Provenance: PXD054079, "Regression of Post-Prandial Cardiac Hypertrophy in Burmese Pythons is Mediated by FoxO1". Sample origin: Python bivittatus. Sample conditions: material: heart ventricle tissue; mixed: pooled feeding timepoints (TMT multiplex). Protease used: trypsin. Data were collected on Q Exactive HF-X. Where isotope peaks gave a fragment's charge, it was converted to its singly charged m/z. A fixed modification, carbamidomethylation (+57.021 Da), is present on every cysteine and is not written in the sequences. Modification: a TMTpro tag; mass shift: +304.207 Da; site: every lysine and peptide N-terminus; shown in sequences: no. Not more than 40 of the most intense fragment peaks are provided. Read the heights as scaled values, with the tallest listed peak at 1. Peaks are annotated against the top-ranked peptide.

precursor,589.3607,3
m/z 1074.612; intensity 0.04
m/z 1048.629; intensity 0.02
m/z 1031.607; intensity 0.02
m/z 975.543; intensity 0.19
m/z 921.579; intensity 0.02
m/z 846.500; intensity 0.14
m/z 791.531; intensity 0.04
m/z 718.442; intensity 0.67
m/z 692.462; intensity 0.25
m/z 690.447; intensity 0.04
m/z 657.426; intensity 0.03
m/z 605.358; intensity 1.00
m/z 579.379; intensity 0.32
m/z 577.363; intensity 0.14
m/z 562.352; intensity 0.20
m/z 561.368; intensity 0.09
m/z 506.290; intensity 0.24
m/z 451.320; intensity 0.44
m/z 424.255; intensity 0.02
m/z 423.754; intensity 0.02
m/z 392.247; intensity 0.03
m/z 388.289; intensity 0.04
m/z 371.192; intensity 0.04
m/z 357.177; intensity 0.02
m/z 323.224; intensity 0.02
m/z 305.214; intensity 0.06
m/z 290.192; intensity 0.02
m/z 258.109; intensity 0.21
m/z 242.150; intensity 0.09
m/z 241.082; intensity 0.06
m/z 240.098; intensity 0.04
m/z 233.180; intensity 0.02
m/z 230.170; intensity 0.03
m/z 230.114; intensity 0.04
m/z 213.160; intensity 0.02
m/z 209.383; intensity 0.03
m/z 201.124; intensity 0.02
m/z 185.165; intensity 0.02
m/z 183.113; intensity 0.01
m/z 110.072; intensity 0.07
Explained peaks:
451.320  y1+ +K
579.379  y2+ +Q
290.192  y2++
692.462  y3+ +L
791.531  y4+ +V
1048.629  y6+ +QE
392.247  b1+ +S
506.290  b2+ +N
605.358  b3+ +V
718.442  b4+ +I
846.500  b5+ +Q
975.543  b6+ +E
1074.612  b7+ +V
561.368  y2-H2O+
562.352  y2-NH3+
1031.607  y6-NH3+
577.363  a3+
690.447  a4+
185.165  int VI-CO
213.160  int VI
230.114  int QE-CO
240.098  int QE-H2O
242.150  int IQ
258.109  int QE
357.177  int QEV
371.192  int IQE
305.214  intact tag
Best candidate: SNVIQEVLQK
Reliability: confident
Modified residues: only the fixed ones
Chemical formula: C66[13C]14H138N16[15N]4O23
Calculated monoisotopic mass: 1765.0595 Da
Mass error: +0.4 ppm
Explained intensity: 92%
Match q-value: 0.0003
Protein: Kinectin isoform X1 (KTN1, A0A9F2NVD8)
Residues: 312-321
Organism: Python bivittatus
Observed mass: 1765.060 Da
Order taken from the database: none